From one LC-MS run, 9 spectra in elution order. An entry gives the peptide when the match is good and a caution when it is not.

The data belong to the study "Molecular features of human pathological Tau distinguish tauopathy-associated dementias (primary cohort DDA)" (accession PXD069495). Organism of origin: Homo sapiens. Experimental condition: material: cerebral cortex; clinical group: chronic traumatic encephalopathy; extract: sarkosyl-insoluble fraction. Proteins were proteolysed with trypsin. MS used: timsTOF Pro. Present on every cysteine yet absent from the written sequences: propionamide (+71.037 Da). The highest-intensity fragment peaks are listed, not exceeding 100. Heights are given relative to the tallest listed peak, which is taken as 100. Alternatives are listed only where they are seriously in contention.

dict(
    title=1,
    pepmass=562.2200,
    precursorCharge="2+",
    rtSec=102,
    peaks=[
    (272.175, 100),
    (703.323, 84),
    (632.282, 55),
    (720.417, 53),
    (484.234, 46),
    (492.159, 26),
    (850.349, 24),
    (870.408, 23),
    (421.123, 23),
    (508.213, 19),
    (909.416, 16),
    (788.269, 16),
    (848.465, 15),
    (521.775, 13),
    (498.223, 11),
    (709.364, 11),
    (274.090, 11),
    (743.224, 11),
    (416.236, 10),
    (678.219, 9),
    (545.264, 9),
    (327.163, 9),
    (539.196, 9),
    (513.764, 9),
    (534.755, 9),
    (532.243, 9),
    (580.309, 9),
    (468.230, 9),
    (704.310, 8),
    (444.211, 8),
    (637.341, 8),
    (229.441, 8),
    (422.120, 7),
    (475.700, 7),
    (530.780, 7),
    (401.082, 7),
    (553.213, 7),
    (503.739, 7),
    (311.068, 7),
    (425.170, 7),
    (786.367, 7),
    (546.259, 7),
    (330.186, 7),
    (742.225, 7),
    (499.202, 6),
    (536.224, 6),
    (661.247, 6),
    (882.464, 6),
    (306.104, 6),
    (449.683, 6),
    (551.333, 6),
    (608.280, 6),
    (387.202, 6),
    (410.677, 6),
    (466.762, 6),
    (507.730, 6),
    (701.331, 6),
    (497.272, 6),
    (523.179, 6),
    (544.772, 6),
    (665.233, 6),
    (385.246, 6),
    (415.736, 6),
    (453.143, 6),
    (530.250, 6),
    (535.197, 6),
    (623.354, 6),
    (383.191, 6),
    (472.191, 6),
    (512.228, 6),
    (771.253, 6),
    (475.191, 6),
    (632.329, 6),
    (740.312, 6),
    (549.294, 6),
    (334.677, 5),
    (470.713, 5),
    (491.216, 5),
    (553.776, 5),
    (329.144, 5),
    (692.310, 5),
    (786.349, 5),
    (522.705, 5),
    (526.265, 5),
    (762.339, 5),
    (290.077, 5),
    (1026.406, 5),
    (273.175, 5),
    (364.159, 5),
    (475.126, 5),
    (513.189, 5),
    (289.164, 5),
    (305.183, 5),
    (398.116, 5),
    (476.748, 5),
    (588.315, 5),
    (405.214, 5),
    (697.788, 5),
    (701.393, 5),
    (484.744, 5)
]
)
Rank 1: (+27.99)-NMM(+15.99)AACDPR
Reliability: highly likely, 85%
Alternatives: another sequence or form [less likely, 15%]
Theoretical neutral mass: 1122.4256 Da | Explained intensity: 34%
Peak assignments: y2 at 272.18; y6 at 703.32; y5 at 632.28; b4 at 492.16; y7 at 850.35; b3 at 421.12; b7-CH4SO at 788.27; b2 at 274.09; parent-H2O++ at 553.21; b5-CH4SO at 499.20; y3 at 387.20; b4-NH3 at 475.13

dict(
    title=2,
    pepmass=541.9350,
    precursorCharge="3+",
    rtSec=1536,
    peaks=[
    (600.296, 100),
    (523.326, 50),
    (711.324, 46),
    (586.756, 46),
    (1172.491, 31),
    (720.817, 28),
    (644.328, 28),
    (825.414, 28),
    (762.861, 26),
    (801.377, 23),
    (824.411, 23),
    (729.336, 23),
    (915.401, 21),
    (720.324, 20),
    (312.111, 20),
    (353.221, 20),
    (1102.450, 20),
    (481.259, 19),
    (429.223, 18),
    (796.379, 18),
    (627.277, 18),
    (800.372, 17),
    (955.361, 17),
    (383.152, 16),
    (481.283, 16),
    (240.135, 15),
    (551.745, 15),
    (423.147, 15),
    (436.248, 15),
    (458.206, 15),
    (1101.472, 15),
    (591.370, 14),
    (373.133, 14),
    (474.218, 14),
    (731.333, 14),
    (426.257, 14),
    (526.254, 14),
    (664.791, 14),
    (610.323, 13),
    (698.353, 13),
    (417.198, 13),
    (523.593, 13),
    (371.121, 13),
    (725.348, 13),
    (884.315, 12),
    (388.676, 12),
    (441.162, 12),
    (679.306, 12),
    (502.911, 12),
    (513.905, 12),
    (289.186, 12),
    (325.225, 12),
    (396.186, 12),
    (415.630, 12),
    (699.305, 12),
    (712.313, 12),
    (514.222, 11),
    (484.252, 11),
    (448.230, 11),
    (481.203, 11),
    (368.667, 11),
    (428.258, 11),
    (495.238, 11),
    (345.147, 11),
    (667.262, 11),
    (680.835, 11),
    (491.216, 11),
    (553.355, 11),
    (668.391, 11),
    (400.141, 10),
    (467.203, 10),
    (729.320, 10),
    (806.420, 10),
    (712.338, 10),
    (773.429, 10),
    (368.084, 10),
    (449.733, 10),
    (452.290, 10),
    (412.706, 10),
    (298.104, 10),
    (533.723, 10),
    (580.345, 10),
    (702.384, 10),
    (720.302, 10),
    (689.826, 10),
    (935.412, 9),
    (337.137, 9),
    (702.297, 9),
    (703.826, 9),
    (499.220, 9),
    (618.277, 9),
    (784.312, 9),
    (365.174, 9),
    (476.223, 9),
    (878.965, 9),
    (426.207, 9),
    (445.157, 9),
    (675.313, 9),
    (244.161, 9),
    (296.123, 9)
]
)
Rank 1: VLT(-18.01)GVAGEDAECHAAK
Reliability: highly likely, 85%
Alternatives: another sequence or form [less likely, 15%]
Theoretical neutral mass: 1622.7723 Da | Explained intensity: 38% | From protein: Importin-7 (IPO7, O95373) | Organism: Homo sapiens
Peak assignments: y5 at 600.30; b6 at 523.33; y6-H2O at 711.32; y11++ at 586.76; y11 at 1172.49; y15++ at 762.86; b9 at 824.41; y6 at 729.34; y8 at 915.40; b4 at 353.22; y12-H2O++ at 627.28; y7 at 800.37; CHA internal at 383.15; T(-18.01)GV internal at 240.14; y8++ at 458.21; y10 at 1101.47; y13++ at 664.79; y3 at 289.19; a4 at 325.23; y6-NH3 at 712.31; b9-H2O at 806.42; b5 at 452.29; b7 at 580.35; b14++ at 703.83; y6++ at 365.17; EDAE internal at 445.16

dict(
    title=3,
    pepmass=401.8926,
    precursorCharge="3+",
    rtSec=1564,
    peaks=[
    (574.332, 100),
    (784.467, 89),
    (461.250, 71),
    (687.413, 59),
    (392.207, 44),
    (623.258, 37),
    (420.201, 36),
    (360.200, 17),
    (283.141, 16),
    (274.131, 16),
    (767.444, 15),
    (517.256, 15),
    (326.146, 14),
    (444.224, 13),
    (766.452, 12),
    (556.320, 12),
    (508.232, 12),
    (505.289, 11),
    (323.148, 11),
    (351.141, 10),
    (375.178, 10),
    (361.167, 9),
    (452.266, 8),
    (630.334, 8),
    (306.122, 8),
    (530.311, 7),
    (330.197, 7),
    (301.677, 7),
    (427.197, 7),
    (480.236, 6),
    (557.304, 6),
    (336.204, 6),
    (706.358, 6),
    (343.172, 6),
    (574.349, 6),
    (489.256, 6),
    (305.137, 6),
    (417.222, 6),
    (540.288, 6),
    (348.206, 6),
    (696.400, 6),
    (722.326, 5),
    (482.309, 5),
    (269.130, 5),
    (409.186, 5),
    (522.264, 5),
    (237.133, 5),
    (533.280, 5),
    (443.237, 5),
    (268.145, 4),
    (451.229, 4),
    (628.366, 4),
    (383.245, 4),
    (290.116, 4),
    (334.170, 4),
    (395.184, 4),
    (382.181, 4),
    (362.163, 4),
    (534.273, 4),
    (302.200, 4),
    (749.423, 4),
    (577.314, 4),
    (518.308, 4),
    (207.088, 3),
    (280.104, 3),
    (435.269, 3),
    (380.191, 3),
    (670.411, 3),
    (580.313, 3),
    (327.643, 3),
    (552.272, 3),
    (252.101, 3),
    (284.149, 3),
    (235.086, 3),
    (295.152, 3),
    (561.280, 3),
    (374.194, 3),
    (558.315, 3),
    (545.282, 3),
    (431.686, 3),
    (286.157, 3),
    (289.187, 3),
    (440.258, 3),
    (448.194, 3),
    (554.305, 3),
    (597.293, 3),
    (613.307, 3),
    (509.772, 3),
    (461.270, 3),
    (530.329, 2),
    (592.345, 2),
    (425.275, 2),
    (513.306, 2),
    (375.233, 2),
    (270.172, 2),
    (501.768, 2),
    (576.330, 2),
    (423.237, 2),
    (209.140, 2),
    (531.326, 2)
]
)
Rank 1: PANHPLLTGQR
Reliability: almost certain, 99%
Alternatives: -
Theoretical neutral mass: 1202.6520 Da | Explained intensity: 59% | From protein: V-type proton ATPase catalytic subunit A (ATP6V1A, P38606) | Organism: Homo sapiens
Peak assignments: y5 at 574.33; y7 at 784.47; y4 at 461.25; y6 at 687.41; a4 at 392.21; b4 at 420.20; y3 at 360.20; b3 at 283.14; y7-NH3 at 767.44; b5 at 517.26; y4-NH3 at 444.22; y7-H2O at 766.45; y5-H2O at 556.32; ANH internal at 323.15; y8-H2O++ at 452.27; b6 at 630.33; y5-NH3 at 557.30; y3-NH3 at 343.17; a5 at 489.26; HPL internal at 348.21; y4-H2O at 443.24; b6-NH3 at 613.31; y9-NH3++ at 509.77; y8++ at 461.27; PLLT internal at 425.28

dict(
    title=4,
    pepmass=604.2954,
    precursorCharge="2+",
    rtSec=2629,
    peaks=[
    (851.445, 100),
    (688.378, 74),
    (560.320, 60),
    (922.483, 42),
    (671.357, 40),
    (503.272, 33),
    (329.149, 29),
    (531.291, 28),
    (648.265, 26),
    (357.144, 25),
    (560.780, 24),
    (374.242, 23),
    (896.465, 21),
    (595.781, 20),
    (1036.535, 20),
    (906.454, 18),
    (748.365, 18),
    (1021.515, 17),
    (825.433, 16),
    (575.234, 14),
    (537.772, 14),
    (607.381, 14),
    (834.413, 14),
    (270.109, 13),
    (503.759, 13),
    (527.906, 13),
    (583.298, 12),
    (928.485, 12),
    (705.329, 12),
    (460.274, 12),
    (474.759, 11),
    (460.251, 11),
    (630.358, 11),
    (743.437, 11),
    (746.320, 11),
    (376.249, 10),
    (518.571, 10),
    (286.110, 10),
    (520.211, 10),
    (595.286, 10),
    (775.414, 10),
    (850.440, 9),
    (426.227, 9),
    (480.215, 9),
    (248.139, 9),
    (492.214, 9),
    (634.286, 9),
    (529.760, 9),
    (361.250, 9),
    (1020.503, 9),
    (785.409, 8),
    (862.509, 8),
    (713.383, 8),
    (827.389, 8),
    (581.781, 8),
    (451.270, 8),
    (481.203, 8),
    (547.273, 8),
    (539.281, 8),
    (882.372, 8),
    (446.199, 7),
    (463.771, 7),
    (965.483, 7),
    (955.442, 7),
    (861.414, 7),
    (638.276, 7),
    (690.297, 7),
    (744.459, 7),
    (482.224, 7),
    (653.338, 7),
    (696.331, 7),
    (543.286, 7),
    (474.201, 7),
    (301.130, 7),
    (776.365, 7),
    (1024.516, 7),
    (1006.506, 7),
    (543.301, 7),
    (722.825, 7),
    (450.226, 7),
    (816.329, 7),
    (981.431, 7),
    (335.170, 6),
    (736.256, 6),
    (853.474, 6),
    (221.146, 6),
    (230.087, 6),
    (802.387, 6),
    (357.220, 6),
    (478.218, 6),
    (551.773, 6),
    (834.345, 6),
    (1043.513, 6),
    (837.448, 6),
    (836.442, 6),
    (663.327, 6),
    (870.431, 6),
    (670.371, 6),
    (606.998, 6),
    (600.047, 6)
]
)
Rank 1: SDT(-18.01)AYQWNLK
Reliability: about even, 45%
Alternatives: SD(-18.01)TAYQWNLK [less likely, 25%]; S(-18.01)DTAYQWNLK [less likely, 15%]
Positional isomers that this scan does not fully resolve.
From protein: Oligodendrocyte-myelin glycoprotein (OMG, P23515) | Organism: Homo sapiens
Peak assignments, taking the likeliest candidate: y6 at 851.45; y5 at 688.38; y4 at 560.32; y7 at 922.48; y5-NH3 at 671.36; a4 at 329.15; b6 at 648.27; b4 at 357.14; y9++ at 560.78; y3 at 374.24; parent-NH3++ at 595.78; y6-NH3 at 834.41; DT(-18.01)A internal at 270.11; b5 at 520.21; parent-H2O++ at 595.29; y6++ at 426.23; a5 at 492.21; y4-NH3 at 543.30; b7-H2O at 816.33; y9-H2O++ at 551.77; b7 at 834.35

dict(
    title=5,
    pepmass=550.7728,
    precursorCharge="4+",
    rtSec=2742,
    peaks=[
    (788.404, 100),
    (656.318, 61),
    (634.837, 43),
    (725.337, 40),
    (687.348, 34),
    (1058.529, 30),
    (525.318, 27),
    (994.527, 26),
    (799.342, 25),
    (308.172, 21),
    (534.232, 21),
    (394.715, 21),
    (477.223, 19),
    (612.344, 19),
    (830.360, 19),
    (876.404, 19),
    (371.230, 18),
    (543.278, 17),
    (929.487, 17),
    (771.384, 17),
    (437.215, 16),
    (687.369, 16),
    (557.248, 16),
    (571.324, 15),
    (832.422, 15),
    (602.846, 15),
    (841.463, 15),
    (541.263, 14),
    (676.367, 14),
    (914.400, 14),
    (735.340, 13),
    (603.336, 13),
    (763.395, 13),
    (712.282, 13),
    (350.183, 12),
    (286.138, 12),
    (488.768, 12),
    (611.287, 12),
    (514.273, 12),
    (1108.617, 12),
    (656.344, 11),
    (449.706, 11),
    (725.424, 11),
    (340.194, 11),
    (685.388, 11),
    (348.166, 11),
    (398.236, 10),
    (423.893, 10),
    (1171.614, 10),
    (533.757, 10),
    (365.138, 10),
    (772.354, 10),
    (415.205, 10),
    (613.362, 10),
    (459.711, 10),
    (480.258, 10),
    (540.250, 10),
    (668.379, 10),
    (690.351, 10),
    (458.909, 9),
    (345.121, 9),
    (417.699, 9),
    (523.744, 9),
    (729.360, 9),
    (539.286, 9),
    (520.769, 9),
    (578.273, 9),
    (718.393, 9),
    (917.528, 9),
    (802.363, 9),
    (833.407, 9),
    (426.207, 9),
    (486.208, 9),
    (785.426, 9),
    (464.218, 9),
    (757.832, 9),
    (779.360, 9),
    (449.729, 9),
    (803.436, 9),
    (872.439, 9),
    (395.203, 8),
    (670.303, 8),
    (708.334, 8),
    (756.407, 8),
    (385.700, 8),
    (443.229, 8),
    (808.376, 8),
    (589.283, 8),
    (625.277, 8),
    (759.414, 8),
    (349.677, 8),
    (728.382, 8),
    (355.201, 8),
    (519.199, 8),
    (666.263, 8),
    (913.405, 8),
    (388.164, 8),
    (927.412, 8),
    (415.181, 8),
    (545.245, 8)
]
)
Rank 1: VAHSFNCTPIEGM(+15.99)LSHQLK at M+1
Reliability: almost certain, 99%
Alternatives: -
Theoretical neutral mass: 2198.0612 Da | Explained intensity: 24% | From protein: Proliferation-associated protein 2G4 (PA2G4, Q9UQ80) | Organism: Homo sapiens
Peak assignments: b6 at 656.32; y11++ at 634.84; y9 at 1058.53; y4 at 525.32; y9-CH4SO at 994.53; b3 at 308.17; y5 at 612.34; b7 at 830.36; y3-NH3 at 371.23; y8 at 929.49; y6 at 725.42; y10 at 1171.61; y9-H2O++ at 520.77; a7 at 802.36; HSFN internal at 486.21; b4 at 395.20; b8-H2O at 913.41

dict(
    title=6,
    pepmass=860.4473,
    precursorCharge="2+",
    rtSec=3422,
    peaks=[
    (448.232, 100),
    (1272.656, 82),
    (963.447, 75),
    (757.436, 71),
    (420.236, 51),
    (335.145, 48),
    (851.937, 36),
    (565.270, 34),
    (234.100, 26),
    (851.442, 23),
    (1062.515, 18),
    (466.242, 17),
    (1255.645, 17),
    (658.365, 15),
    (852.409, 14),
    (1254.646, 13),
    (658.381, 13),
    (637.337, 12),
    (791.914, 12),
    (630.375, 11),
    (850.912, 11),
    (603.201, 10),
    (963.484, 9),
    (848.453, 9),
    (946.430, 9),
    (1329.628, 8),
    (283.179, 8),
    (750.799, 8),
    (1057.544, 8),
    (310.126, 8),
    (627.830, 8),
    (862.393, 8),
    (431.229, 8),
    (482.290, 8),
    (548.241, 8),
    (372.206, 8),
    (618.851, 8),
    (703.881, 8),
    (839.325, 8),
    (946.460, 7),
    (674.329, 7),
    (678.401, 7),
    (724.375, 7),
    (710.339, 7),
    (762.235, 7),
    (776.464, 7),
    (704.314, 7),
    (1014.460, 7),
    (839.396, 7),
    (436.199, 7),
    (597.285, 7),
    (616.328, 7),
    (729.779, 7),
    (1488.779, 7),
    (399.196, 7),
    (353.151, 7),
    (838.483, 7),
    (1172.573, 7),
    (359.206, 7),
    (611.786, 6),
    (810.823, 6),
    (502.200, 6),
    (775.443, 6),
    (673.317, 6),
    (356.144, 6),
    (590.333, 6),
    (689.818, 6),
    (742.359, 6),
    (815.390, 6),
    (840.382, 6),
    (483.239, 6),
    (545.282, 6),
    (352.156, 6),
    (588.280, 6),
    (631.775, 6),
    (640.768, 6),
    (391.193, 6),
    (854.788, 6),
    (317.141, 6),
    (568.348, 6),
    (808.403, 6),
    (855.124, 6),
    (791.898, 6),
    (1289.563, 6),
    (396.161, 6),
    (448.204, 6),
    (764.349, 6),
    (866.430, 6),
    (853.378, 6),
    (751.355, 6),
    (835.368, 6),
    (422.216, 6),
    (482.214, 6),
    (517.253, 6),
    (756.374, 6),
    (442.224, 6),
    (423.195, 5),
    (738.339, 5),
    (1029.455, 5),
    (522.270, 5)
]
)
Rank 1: HGGT(-18.01)IPIVPTAEFQDR
Reliability: less likely, 35%
Alternatives: another sequence or form [more likely than not, 65%]
Peak assignments: b5 at 448.23; y11 at 1272.66; y8 at 963.45; b8 at 757.44; a5 at 420.24; b4 at 335.15; parent-NH3++ at 851.94; y4 at 565.27; b3-H2O at 234.10; parent-H2O++ at 851.44; y9 at 1062.52; y11-NH3 at 1255.65; b7 at 658.37; y11-H2O at 1254.65; y15++ at 791.91; a7 at 630.38; y8-NH3 at 946.43; y11-H2O++ at 627.83; y4-NH3 at 548.24; b6 at 545.28

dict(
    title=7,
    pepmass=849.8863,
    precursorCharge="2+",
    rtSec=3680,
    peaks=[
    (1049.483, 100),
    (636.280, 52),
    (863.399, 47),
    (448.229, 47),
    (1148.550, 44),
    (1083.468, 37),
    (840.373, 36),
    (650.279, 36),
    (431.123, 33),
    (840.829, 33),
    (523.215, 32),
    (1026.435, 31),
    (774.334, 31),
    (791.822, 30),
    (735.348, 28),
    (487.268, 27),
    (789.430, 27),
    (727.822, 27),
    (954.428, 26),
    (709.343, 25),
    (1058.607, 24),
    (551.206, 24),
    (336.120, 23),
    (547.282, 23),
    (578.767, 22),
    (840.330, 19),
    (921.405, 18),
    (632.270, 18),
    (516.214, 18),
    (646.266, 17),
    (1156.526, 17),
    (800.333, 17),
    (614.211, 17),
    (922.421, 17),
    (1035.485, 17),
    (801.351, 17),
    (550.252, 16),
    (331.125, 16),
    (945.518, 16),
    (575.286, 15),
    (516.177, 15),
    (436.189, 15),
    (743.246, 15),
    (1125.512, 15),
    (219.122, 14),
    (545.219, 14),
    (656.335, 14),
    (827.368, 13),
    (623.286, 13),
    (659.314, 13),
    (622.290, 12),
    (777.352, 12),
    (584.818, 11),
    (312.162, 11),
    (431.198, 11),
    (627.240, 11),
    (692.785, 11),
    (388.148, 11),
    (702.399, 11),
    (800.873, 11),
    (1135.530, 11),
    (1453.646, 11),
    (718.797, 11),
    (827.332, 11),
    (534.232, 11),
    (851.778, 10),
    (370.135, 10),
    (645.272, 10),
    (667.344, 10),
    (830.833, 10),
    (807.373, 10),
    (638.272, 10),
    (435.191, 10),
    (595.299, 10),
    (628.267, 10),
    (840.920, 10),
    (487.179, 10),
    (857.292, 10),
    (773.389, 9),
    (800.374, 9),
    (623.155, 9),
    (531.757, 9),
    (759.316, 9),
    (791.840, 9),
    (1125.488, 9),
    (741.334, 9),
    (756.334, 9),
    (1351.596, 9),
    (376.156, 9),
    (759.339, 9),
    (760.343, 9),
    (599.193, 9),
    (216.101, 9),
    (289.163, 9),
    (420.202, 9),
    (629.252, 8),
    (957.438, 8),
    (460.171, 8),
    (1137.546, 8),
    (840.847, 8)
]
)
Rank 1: SQDGYVWQVTDMNR
Reliability: almost certain, 99%
Alternatives: -
Theoretical neutral mass: 1697.7468 Da | Explained intensity: 28% | From protein: RNA-binding protein RO60 (RO60, P10155) | Organism: Homo sapiens
Peak assignments: y8 at 1049.48; y5 at 636.28; y7 at 863.40; y9 at 1148.55; b6 at 650.28; a5 at 523.22; y6 at 735.35; b5 at 551.21; DGY internal at 336.12; b6-H2O at 632.27; b3 at 331.13; b4 at 388.15; b4-H2O at 370.14; DGYV internal at 435.19; y11-NH3 at 1351.60; b2 at 216.10; y2 at 289.16; y3 at 420.20

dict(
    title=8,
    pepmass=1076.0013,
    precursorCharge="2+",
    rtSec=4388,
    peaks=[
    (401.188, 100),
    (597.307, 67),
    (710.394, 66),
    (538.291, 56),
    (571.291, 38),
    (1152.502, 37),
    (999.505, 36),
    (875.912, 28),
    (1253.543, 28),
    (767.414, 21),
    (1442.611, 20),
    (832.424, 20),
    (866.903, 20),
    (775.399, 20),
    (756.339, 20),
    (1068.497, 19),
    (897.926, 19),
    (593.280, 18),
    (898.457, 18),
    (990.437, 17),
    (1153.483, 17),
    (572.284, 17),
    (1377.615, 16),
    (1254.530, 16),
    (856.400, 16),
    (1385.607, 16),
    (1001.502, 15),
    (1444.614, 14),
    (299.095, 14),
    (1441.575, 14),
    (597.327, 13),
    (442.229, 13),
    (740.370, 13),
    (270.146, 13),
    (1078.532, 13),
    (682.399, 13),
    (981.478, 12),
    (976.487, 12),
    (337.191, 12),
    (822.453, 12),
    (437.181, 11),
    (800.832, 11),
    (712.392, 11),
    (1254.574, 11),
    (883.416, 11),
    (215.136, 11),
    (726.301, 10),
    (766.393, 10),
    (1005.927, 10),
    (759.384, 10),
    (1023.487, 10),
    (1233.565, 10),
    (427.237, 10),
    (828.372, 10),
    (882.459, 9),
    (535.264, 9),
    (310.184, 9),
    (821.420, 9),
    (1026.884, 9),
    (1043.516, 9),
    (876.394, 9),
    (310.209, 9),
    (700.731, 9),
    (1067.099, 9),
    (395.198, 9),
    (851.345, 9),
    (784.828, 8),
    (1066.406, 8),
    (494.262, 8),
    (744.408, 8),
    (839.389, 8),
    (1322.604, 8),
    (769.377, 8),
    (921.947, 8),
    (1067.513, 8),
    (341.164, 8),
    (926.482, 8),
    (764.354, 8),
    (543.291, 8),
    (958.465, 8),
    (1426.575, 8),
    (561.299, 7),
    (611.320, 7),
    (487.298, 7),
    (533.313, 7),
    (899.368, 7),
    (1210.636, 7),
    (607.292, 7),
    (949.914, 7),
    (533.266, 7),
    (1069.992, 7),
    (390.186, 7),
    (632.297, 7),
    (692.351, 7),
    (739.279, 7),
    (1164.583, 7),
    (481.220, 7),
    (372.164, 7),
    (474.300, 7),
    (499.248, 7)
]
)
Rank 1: (+27.99)-LQMPVLGMTPADDFCQGTK
Reliability: about even, 40%
Alternatives: another sequence or form [about even, 60%]
Peak assignments: b3 at 401.19; b5 at 597.31; b6 at 710.39; y10 at 1152.50; b9 at 999.51; y16++ at 875.91; y11 at 1253.54; b7 at 767.41; y16-H2O++ at 866.90; b8 at 898.46; b2 at 270.15; a6 at 682.40; y5 at 607.29; b4-NH3 at 481.22

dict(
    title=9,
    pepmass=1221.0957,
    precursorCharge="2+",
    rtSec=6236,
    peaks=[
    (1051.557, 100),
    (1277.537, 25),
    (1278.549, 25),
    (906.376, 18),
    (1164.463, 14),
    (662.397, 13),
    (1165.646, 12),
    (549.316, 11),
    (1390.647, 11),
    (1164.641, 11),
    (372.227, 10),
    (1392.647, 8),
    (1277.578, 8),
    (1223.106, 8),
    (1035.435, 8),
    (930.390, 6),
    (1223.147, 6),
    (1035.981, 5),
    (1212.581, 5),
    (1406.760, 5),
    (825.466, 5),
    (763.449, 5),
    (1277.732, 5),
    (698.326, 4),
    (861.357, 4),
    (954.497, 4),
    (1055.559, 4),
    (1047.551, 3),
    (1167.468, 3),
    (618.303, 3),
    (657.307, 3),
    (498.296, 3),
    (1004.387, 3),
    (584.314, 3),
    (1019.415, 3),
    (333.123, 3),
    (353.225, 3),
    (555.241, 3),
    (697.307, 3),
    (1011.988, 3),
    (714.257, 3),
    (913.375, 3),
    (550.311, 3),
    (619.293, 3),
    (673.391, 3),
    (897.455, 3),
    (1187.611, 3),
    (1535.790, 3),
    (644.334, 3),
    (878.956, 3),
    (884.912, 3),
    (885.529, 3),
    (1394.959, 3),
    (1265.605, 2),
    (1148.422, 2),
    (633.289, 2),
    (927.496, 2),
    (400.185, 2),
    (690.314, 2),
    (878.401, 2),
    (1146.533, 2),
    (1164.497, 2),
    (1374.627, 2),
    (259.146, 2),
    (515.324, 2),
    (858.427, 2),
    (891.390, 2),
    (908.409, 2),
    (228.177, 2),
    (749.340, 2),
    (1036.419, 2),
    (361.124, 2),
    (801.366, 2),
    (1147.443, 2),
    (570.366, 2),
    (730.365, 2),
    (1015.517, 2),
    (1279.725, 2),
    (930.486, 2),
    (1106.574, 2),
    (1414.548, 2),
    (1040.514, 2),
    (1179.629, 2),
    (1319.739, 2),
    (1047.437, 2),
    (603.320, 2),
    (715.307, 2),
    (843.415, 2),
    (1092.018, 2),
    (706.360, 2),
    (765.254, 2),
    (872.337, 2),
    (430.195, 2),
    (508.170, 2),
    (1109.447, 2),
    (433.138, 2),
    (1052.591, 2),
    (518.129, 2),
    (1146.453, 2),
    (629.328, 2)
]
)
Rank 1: unassigned